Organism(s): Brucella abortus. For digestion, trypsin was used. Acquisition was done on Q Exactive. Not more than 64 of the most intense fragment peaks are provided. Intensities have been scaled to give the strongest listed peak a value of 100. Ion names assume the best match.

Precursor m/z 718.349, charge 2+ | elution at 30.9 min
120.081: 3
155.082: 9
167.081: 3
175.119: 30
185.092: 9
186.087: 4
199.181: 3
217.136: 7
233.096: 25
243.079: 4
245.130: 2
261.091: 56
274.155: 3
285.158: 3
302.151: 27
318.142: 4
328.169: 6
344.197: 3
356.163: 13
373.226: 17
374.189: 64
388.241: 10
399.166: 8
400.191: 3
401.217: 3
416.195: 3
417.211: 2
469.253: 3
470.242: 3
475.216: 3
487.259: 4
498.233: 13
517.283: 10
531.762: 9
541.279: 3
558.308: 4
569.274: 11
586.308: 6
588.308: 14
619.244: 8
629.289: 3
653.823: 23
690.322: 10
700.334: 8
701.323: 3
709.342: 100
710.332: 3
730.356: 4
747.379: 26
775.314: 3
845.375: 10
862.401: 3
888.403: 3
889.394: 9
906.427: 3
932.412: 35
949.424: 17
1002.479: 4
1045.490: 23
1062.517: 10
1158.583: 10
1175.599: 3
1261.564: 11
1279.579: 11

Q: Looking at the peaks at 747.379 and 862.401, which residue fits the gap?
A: The interval measures 115.022 and matches aspartate (D), residue mass 115.027.

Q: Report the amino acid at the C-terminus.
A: Arginine (R)

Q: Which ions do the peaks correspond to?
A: 175.12 y1 +R | 388.24 y3 +GR | 517.28 y4 +E | 747.38 y6 +TE | 374.19 y6^2+ | 862.40 y7 +D | 949.42 y8 +S | 475.22 y8^2+ | 1062.52 y9 +L | 531.76 y9^2+ | 1175.60 y10 +I | 588.31 y10^2+ | 653.82 y11^2+ +M | 261.09 b2 +EM | 487.26 b4 +IL | 1261.56 b11 | 629.29 y5-NH3 | 730.36 y6-NH3 | 845.38 y7-NH3 | 932.41 y8-NH3 | 1045.49 y9-NH3 | 1158.58 y10-NH3 | 243.08 b2-H2O | 356.16 b3-H2O | 469.25 b4-H2O | 233.10 a2 | 709.34 prec-H2O^2+ | 217.14 internal MI-CO | 245.13 internal MI

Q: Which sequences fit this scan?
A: EMILSDTEEGRR
Probability: 0.99

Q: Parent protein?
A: Pyruvate, phosphate dikinase (ppdK, Q57EM2), residues 590 to 601.